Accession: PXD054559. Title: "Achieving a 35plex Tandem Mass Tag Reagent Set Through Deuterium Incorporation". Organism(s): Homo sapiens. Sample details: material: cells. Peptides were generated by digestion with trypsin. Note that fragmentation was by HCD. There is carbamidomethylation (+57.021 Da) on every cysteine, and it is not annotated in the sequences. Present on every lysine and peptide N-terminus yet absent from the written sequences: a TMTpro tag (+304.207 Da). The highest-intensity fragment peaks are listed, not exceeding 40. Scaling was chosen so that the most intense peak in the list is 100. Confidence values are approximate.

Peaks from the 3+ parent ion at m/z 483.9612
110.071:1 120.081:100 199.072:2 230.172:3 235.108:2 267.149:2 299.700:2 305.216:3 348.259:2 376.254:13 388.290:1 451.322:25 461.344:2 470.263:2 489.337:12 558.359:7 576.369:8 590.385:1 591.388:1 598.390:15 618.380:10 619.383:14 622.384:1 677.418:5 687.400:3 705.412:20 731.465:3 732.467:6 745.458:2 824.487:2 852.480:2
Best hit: ALSEFFK (prob. 99%)
Calculated monoisotopic mass: 1448.8524 Da
Mass error: +6.4 ppm
Explained intensity: 82%
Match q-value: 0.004
Protein match: Isoform 8 of Filamin-B (FLNB, O75369-8)
Neutral mass: 1448.862 Da
Order taken from the database: none
Peaks accounted for: [(120.08, "Imm-F"), (299.70, "y2++"), (305.22, "intact tag"), (348.26, "a1+"), (376.25, "b1+"), (451.32, "y1+"), (461.34, "a2+"), (489.34, "b2+"), (558.36, "b3-H2O+"), (576.37, "b3+"), (598.39, "y2+"), (677.42, "a4+"), (687.40, "b4-H2O+"), (705.41, "b4+"), (745.46, "y3+"), (824.49, "a5+"), (852.48, "b5+")]